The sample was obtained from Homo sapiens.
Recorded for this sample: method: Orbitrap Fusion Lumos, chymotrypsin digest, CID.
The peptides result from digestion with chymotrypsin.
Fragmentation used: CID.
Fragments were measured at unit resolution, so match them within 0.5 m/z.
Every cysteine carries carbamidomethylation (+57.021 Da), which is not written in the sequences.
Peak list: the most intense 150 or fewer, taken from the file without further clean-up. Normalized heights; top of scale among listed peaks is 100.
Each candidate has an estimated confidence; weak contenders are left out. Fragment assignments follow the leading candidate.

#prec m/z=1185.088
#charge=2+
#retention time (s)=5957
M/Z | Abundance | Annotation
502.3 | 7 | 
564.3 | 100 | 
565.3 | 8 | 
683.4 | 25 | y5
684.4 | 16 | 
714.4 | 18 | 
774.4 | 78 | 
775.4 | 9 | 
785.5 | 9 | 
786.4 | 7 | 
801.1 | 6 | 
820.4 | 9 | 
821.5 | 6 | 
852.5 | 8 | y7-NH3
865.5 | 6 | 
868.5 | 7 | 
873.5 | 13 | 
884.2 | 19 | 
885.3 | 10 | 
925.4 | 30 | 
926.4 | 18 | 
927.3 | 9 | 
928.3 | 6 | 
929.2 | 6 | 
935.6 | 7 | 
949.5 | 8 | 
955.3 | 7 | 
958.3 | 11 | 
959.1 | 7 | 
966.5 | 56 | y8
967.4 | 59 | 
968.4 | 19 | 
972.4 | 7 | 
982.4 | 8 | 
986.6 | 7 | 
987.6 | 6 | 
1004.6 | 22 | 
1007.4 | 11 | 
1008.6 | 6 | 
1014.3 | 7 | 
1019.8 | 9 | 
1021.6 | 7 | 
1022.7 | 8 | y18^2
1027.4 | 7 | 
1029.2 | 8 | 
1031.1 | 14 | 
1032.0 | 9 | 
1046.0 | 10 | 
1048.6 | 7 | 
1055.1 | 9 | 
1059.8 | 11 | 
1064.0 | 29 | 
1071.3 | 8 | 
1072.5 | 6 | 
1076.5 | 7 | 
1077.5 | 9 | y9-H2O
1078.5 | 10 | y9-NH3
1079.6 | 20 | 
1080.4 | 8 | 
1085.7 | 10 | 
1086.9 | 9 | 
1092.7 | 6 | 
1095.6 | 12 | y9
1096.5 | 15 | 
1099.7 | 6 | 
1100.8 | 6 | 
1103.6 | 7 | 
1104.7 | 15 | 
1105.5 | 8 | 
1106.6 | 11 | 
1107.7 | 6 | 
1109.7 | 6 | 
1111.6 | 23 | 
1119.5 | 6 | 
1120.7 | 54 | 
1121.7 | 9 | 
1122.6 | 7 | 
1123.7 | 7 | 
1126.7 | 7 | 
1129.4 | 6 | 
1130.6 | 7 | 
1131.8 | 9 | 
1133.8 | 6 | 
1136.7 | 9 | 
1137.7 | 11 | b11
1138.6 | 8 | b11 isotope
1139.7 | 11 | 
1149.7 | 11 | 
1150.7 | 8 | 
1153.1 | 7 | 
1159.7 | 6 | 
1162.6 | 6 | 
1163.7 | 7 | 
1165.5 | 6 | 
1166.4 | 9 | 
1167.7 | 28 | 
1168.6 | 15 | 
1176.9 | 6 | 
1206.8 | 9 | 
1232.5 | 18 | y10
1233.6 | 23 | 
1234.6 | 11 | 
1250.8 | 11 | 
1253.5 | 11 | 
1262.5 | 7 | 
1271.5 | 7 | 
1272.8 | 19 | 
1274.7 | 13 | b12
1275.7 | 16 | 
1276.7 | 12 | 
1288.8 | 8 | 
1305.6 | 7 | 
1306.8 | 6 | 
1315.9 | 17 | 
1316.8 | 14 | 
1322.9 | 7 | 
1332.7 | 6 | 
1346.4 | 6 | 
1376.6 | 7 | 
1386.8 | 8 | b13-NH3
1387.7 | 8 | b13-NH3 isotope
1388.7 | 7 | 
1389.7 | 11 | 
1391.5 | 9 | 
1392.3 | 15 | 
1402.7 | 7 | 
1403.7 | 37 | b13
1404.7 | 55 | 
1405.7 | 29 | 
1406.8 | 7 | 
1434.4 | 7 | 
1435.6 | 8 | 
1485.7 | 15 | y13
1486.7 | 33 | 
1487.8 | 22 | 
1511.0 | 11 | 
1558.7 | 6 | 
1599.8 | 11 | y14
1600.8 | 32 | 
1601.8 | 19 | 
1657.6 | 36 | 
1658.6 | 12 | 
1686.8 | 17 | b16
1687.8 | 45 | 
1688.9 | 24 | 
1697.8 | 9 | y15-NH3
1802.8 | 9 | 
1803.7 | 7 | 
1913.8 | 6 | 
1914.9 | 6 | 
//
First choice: LVIELSDNPGVHEPGEPEFKY
Estimated confidence: firm
Next best: none
Monoisotopic mass: 2368.1587 Da | Backbone bonds with an ion: 7 of 20 | Protein match: Carboxypeptidase E (CPE, P16870) | Protein positions: 89-109 | Protein's organism: Homo sapiens | Residues whose order the peaks leave open: L1-I3, E4-D7, P9-V11, P14-E16, P17-Y21